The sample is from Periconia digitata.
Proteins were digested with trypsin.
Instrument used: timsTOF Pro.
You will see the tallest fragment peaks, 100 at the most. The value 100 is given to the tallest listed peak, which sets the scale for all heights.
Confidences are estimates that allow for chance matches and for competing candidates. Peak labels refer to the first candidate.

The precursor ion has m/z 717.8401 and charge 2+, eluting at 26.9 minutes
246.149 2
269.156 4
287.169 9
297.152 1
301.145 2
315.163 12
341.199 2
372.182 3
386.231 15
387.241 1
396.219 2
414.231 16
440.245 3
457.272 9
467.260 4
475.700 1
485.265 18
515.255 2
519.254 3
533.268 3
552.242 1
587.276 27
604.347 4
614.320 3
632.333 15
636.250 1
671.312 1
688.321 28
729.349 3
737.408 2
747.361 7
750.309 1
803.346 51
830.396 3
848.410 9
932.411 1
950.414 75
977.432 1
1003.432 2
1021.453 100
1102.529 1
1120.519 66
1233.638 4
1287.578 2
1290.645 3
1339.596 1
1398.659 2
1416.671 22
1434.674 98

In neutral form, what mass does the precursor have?
1433.666 Da; that is (m/z − 1.00728) times 2.

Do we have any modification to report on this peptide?
No, nothing to report.

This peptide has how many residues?
Number of residues: 14.

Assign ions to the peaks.
mz,ion
1021.45,y9
1434.67,p
950.41,y8
1120.52,y10
803.35,y7
688.32,y6
587.28,y5
485.27,b6
414.23,b5
632.33,b7
315.16,b4
457.27,a6
287.17,a4
848.41,b9
747.36,b8
467.26,b6-H2O
614.32,b7-H2O
830.40,b9-H2O
729.35,b8-H2O
1003.43,y9-H2O
396.22,b5-H2O
552.24,y10-NH3^2
932.41,y8-H2O
297.15,b4-H2O

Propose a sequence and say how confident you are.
{"GSGIVAFDTPEDAR": "99%"}

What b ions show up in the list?
b4, b5, b6, b7, b8 and b9.